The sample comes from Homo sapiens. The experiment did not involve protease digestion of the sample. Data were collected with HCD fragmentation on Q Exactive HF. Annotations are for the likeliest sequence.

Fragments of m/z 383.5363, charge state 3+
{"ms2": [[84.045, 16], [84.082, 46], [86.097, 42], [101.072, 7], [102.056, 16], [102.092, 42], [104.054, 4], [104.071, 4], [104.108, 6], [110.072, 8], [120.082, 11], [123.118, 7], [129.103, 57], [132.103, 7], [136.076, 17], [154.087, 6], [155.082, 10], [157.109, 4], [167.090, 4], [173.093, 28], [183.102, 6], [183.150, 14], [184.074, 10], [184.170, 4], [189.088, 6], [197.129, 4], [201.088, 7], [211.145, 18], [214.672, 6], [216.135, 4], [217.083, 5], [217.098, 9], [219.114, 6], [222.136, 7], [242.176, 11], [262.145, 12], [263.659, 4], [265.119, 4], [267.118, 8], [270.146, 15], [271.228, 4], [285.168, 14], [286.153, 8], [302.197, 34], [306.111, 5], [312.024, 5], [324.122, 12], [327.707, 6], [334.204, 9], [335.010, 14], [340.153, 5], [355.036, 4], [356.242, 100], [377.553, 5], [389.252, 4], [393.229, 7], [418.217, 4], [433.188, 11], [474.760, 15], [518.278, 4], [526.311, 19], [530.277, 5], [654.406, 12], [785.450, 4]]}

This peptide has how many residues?
A total of 9 residues.

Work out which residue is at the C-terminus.
L/I, leucine or isoleucine.

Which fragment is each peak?
132.103 -> y1, 389.252 -> y3, 526.311 -> y4, 263.659 -> y4(2+), 654.406 -> y5, 327.707 -> y5(2+), 785.450 -> y6, 393.229 -> y6(2+), 474.760 -> y7(2+), 201.088 -> b2, 530.277 -> y8-18(2+), 173.093 -> a2, 84.045 -> Imm-E-18, 84.082 -> Imm-K-17, 86.097 -> Imm-L/I, 102.056 -> Imm-E, 104.054 -> Imm-M, 110.072 -> Imm-H, 136.076 -> Imm-Y

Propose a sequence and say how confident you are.
AEYMKHTRL
Estimated probability: 99%
Runners-up: none